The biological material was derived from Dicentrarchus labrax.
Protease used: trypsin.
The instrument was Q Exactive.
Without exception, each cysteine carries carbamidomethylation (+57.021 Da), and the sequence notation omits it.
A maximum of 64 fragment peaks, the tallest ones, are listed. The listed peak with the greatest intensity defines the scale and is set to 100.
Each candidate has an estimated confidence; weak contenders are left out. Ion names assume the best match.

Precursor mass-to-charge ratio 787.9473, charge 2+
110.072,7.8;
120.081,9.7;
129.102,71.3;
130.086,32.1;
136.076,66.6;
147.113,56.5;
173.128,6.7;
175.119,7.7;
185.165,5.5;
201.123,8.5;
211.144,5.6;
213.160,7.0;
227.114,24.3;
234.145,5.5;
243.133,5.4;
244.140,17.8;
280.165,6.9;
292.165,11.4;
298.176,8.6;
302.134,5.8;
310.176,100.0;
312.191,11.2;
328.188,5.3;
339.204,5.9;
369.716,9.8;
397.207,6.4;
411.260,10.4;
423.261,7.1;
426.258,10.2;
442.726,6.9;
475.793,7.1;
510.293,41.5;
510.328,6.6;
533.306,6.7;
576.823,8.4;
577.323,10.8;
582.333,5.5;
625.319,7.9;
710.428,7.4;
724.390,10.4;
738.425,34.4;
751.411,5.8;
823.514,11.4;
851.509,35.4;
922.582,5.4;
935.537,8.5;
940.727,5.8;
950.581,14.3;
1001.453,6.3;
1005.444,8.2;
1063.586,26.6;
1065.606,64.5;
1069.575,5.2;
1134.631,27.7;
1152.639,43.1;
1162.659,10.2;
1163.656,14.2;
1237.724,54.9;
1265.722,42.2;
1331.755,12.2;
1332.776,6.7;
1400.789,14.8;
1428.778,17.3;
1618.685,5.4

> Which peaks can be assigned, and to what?
129.102,y1-H2O
130.086,y1-NH3
136.076,Imm-Y
147.113,y1
173.128,internal SI-CO
185.165,internal VI-CO
201.123,internal SI
211.144,internal PL
213.160,internal VI
227.114,b2-NH3
244.140,b2
292.165,y2-H2O
302.134,internal VDS
310.176,y2
328.188,internal IVD
339.204,internal PLQ
369.716,b7(2+)
423.261,y3
426.258,b8(2+)
475.793,b9(2+)
510.293,y4
533.306,b10(2+)
576.823,b11(2+)
577.323,b11(2+)+i
582.333,b5
625.319,y5
710.428,a7
724.390,y6
738.425,b7
823.514,a8
851.509,b8
922.582,a9
950.581,b9
1065.606,b10
1134.631,b11-H2O
1152.639,b11
1237.724,a12
1265.722,b12
1331.755,y12
1400.789,a13
1428.778,b13

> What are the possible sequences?
1) SRPLQGVIVDSIYK (0.99)